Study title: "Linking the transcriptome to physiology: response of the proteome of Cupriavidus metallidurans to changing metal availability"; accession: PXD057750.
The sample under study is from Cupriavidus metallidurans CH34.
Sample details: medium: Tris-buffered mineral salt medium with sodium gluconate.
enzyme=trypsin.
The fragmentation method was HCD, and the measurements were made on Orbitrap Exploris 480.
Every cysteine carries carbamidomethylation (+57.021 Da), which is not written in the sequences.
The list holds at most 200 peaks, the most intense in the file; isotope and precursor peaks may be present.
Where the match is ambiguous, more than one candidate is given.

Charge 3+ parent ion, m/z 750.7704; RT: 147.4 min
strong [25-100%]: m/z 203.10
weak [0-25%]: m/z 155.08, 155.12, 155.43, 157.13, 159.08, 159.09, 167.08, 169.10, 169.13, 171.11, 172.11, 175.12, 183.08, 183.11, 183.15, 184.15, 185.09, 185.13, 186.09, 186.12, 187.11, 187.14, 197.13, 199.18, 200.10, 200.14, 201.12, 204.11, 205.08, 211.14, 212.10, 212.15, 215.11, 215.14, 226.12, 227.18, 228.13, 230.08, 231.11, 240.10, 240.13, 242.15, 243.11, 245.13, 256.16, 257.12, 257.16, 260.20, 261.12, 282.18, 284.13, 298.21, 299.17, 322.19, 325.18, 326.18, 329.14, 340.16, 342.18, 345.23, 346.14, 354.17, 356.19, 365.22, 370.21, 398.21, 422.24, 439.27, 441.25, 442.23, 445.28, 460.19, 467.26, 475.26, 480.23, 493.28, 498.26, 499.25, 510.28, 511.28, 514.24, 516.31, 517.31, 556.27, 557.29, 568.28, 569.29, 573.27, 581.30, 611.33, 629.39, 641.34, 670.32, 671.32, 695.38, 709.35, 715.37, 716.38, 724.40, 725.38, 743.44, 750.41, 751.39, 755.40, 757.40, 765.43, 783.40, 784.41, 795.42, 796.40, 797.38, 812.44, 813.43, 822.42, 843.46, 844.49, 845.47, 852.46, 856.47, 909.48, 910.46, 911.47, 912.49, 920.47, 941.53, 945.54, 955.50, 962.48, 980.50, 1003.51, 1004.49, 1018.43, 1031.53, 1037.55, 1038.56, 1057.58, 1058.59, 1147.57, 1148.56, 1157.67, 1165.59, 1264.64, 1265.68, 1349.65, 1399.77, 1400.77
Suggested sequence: AIAILQQIGWVTLKPGTDAVR
Posterior probability: 90%
Competing matches: none close
Modifications: none; Formula: C103H172N28O28; Intensity explained: 15%; Cleavages seen: 9 of 20; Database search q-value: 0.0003; Protein's organism: Cupriavidus metallidurans; Order taken from the database: A1-I2, L5-I8, G9-V11, T12-L13, P15-D18, A19-V20
Peak identities: 175.12 y1, 345.23 y3, 715.37 y7, 843.46 y8, 422.24 y8(2+), 1057.58 y10, 1399.77 y13, 941.53 y17(2+), 185.13 b2, 256.16 b3, 257.16 y2-NH3, 812.44 y15-NH3(2+), 157.13 a2, 159.09 immonium W, 716.38 y7 M+1, 1058.59 y10 M+1, 1400.77 y13 M+1